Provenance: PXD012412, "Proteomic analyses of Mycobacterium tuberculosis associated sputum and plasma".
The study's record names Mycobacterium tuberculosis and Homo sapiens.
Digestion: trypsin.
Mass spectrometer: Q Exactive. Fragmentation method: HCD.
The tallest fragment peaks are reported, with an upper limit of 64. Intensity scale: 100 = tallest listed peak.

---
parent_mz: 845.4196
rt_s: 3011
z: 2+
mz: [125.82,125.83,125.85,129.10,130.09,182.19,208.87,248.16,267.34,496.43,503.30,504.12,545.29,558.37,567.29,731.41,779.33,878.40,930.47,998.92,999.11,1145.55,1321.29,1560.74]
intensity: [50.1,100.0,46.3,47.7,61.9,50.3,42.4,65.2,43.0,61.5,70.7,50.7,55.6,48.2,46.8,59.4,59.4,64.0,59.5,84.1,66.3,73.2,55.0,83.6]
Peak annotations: 129.10 is y1-18, 130.09 is y1-17, 248.16 is y2, 545.29 is y5, 930.47 is b8, 1145.55 is b10
Peptide call: RSVQWCAVSQPEATK - tentative, 60%